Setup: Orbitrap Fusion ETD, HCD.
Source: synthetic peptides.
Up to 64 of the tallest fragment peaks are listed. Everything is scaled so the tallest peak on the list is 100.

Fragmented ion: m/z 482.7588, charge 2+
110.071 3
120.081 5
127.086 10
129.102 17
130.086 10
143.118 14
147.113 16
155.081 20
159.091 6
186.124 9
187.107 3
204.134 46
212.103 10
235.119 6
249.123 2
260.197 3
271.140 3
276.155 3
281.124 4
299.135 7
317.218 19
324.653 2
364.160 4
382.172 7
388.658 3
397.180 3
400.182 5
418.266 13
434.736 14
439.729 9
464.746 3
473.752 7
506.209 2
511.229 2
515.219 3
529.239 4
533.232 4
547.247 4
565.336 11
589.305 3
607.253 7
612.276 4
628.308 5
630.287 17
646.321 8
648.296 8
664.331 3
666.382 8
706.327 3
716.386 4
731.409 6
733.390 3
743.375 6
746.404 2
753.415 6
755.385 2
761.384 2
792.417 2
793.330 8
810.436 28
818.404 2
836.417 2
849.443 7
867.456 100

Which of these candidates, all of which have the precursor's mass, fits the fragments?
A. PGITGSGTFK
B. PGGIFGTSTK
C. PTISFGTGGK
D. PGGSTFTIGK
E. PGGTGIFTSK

D fits best. b and y ions matched in the spectrum: 5 for A, 7 for B, 5 for C, 17 for D and 7 for E.

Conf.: 99%
Annotated peaks: 120.08 F immonium; 127.09 a2; 129.10 y1-H2O; 130.09 y1-NH3; 147.11 y1; 155.08 b2; 186.12 y2-H2O; 187.11 y2-NH3; 204.13 y2; 212.10 b3; 249.12 internal TF; 271.14 a4; 281.12 b4-H2O; 299.14 b4; 317.22 y3; 382.17 b5-H2O; 400.18 b5; 418.27 y4; 473.75 precursor-H2O 2+; 529.24 b6-H2O; 547.25 b6; 565.34 y5; 630.29 b7-H2O; 648.30 b7; 666.38 y6; 733.39 a8; 743.38 b8-H2O; 753.42 y7; 761.38 b8; 810.44 y8; 818.40 b9; 849.44 y9-H2O; 867.46 y9